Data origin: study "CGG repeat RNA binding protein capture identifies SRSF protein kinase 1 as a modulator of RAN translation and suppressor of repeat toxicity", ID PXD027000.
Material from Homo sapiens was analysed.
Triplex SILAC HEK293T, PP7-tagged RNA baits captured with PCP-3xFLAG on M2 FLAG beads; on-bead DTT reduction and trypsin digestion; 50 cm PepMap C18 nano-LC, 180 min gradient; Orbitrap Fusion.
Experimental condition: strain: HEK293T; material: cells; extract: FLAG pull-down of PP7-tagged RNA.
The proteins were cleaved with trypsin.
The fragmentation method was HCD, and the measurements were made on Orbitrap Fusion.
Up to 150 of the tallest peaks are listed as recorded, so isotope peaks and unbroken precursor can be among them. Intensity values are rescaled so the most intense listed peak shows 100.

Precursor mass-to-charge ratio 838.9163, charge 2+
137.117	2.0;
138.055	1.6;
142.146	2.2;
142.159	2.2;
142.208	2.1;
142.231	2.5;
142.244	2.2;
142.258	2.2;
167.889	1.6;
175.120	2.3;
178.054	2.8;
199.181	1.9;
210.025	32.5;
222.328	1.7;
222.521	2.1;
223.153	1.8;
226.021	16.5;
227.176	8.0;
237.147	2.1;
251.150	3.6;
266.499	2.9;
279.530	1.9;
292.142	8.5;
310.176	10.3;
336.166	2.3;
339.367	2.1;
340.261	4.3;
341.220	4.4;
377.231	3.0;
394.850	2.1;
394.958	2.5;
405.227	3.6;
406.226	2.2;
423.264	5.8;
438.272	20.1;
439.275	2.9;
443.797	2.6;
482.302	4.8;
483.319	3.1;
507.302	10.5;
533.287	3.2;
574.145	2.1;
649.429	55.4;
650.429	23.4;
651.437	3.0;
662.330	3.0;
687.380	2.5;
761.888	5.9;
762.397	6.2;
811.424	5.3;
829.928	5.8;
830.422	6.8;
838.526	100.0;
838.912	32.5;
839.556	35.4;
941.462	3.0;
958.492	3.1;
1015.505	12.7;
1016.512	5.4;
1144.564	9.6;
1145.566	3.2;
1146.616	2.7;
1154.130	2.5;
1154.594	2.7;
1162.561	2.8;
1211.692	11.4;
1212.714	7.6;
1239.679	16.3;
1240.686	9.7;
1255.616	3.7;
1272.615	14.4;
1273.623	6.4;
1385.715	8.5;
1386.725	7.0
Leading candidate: PGHLQEGFGC(+57.02)VVTNR(+6.02) (0.99)
Modified residues: carbamidomethylation on C10 and a heavy SILAC label on R15
Calculated mass: 1675.8196 Da
Precursor mass error: -0.9 ppm
Matched intensity: 19%
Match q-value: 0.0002
Species: Homo sapiens
Measured neutral mass: 1675.818 Da
Peak labels: 292.142 b3, 377.231 a4, 405.227 b4, 533.287 b5, 662.330 b6, 761.888 y13^2, 811.424 y7, 829.928 precursor-18^2, 830.422 precursor-17^2, 941.462 y8-17, 958.492 y8, 1015.505 y9, 1016.512 y9 iso1, 1144.564 y10, 1145.566 y10 iso1, 1272.615 y11, 1273.623 y11 iso1, 1385.715 y12, 1386.725 y12 iso1